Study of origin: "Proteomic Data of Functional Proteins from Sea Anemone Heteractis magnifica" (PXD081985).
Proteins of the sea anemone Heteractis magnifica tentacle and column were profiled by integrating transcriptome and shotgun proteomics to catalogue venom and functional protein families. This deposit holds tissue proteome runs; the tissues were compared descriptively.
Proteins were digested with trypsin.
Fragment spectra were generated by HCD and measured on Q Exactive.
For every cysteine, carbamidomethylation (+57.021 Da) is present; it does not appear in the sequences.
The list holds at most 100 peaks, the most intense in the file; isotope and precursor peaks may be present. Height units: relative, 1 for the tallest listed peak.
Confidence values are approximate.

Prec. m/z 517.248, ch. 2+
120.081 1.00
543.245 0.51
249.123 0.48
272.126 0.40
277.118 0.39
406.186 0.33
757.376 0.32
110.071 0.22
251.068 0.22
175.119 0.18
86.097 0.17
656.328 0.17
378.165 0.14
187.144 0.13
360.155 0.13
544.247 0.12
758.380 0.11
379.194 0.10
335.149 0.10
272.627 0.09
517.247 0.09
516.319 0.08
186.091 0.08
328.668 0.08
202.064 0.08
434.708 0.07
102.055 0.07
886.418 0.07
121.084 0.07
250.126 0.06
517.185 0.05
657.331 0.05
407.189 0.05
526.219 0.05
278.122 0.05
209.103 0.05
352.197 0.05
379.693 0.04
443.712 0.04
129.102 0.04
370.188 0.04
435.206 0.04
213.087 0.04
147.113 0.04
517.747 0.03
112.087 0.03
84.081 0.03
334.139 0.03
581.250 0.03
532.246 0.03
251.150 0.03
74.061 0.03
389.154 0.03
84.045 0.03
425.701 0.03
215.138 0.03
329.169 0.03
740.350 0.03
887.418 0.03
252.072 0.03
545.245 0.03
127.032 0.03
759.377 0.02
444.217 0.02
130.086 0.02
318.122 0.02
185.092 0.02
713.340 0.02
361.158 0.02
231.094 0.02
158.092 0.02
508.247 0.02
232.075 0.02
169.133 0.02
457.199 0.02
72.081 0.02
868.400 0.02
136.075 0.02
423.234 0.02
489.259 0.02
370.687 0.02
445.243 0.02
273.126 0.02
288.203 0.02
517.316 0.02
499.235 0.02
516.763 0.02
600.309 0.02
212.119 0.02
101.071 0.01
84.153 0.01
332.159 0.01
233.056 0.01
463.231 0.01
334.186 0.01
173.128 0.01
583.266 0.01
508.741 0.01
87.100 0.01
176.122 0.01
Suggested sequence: FETLHACR, 99%
Mods: only the fixed ones
Chemical formula: C44H68N14O13S
Explained intensity: 84%
Cleavages seen: 7 of 7
Measured neutral mass: 1032.481 Da
Order not shown by the fragments: none
Peak annotations:
175.119: y1
335.149: y2
406.186: y3
543.245: y4
272.126: y4 2+
656.328: y5
328.668: y5 2+
757.376: y6
379.194: y6 2+
886.418: y7
443.712: y7 2+
277.118: b2
378.165: b3
158.092: y1-NH3
318.122: y2-NH3
526.219: y4-NH3
740.350: y6-NH3
370.188: y6-H2O 2+
868.400: y7-H2O
434.708: y7-H2O 2+
360.155: b3-H2O
249.123: a2
508.247: p-H2O 2+
517.247: p 2+
187.144: internal TL-CO
209.103: internal HA
215.138: internal TL
232.075: internal AC
251.150: internal LH
334.186: internal TLH-H2O
352.197: internal TLH
423.234: internal TLHA
74.061: immonium T
84.045: immonium E-H2O
86.097: immonium L/I
102.055: immonium E
110.071: immonium H
112.087: immonium R-NH3
120.081: immonium F
87.100: immonium L/I iso1
121.084: immonium F iso1
176.122: y1 iso1
250.126: a2 iso1
272.627: y4 2+ iso1
273.126: y4 2+ iso2
278.122: b2 iso1
329.169: y5 2+ iso1
361.158: b3-H2O iso1
370.687: y6-H2O 2+ iso1
379.693: y6 2+ iso1
407.189: y3 iso1
435.206: y7-H2O 2+ iso1
444.217: y7 2+ iso1
517.747: p 2+ iso1
544.247: y4 iso1
657.331: y5 iso1
758.380: y6 iso1
759.377: y6 iso2
887.418: y7 iso1